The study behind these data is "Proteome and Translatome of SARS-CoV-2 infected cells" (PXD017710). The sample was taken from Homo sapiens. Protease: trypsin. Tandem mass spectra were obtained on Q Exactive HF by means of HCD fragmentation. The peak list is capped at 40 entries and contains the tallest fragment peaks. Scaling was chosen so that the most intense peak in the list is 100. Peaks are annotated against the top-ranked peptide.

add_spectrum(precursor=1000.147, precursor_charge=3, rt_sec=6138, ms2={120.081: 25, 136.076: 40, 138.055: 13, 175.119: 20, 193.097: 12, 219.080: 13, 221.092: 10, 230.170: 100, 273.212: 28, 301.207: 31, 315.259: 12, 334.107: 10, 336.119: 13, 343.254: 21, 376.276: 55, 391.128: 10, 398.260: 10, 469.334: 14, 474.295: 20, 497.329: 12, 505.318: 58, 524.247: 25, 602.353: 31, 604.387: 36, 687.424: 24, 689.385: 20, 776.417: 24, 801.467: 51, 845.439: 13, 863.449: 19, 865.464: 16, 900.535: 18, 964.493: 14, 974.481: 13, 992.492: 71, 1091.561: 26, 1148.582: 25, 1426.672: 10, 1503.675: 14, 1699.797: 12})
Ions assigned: 376.276 [y1] | 505.318 [y2] | 604.387 [y3] | 865.464 [y5] | 343.254 [b1] | 474.295 [b2] | 602.353 [b3] | 689.385 [b4] | 776.417 [b5] | 863.449 [b6] | 992.492 [b7] | 1091.561 [b8] | 1148.582 [b9] | 1426.672 [b11] | 687.424 [y4-CH4SO] | 801.467 [y5-CH4SO] | 900.535 [y6-CH4SO] | 845.439 [b6-H2O] | 974.481 [b7-H2O] | 315.259 [a1] | 964.493 [a7] | 193.097 [int. GY-CO] | 219.080 [int. AM[Oxidation]] | 221.092 [int. GY] | 334.107 [int. DAM[Oxidation]] | 336.119 [int. GYD] | 391.128 [int. M[Oxidation]AGD] | 120.081 [immonium F] | 136.076 [immonium Y] | 230.170 [cleaved tag]
Peptide matches:
#1 [TMT6plex]-IMQSSSEVGYDAM[Oxidation]AGDFVNM[Oxidation]VEK[TMT6plex] [99%]
PTMs: a TMT 6/10/11-plex tag on the N-terminus, oxidation on M13, oxidation on M20 and a TMT 6/10/11-plex tag on K23
Formula: C122[13C]8H206N28[15N]2O44S3
Matched intensity: 82%
Cleavages seen: 14 of 22
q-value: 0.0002
Source protein: 60 kDa heat shock protein, mitochondrial (HSPD1, P10809)
Organism: Homo sapiens
Measured neutral mass: 2997.419 Da
Order taken from the database: Y10-D11, A12-V18, N19-M20
Likely interfering peptide: [TMT6plex]-APVPTGEVYFADSFDR, charge 2, m/z 1000.50; its peaks: 175.119 [y1] | 398.260 [b2] | 497.329 [b3] | 524.247 [y4] | 1503.675 [y13] | 1699.797 [y15]